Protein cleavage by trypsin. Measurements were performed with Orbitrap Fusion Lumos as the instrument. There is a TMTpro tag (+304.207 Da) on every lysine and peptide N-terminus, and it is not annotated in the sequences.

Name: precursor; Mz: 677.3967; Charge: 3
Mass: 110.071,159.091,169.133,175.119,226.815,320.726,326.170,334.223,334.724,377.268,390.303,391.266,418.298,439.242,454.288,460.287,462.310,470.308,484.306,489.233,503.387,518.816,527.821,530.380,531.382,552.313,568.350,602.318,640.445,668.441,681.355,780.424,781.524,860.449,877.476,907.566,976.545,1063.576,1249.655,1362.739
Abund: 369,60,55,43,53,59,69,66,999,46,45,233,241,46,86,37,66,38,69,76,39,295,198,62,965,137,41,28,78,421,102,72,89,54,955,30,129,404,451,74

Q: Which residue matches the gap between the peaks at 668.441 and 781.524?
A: The separation is 113.083, consistent with leucine or isoleucine (L/I) at residue mass 113.084.

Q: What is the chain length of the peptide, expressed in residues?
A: It has 14 residues.

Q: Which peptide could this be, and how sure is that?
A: LIHIWSVPVEYLTR
Assignment confidence: 99%

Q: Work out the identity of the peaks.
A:
| m/z | ion |
|---|---|
| 175.12 | y(1) |
| 552.31 | y(4) |
| 681.36 | y(5) |
| 780.42 | y(6) |
| 877.48 | y(7) |
| 439.24 | y(7)^2+ |
| 976.55 | y(8) |
| 1063.58 | y(9) |
| 1249.66 | y(10) |
| 1362.74 | y(11) |
| 418.30 | b(1) |
| 531.38 | b(2) |
| 668.44 | b(3) |
| 334.72 | b(3)^2+ |
| 781.52 | b(4) |
| 391.27 | b(4)^2+ |
| 484.31 | b(5)^2+ |
| 527.82 | b(6)^2+ |
| 860.45 | y(7)-NH3 |
| 518.82 | b(6)-H2O^2+ |
| 568.35 | b(7)-H2O^2+ |
| 390.30 | a(1) |
| 503.39 | a(2) |
| 640.45 | a(3) |
| 326.17 | internal PVE |
| 489.23 | internal PVEY |
| 602.32 | internal PVEYL |
| 110.07 | imm H |
| 159.09 | imm W |

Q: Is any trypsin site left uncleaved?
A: It has none.